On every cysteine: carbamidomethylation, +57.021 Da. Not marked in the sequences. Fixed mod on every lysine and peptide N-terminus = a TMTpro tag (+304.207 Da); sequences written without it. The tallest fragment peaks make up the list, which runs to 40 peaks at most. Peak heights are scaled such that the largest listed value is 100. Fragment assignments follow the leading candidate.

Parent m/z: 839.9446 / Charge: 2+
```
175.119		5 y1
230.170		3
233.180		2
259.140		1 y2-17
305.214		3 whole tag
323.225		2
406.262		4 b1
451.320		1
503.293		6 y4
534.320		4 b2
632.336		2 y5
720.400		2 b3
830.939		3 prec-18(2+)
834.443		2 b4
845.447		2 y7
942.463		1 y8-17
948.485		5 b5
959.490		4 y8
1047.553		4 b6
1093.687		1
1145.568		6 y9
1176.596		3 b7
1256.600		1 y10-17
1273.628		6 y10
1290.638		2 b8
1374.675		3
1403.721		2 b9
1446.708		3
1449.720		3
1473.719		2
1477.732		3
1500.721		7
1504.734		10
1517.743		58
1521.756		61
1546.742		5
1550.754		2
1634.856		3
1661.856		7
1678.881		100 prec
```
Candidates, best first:
1. TQWNNVENLTR (very strong, 99%)
PTMs: only the fixed ones | Precursor error: -0.8 ppm | Matched intensity: 49% | Bonds covered: 10 of 10 | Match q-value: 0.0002 | Taxon: Rattus norvegicus | Observed mass: 1677.875 Da | Residues the ladder does not order: none

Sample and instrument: Organism(s): Rattus norvegicus. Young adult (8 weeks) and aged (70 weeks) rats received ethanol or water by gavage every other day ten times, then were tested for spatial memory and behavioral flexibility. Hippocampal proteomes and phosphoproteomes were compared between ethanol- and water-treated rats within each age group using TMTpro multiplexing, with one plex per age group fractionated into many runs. The proteins had been digested by trypsin. These spectra were measured on Q Exactive HF.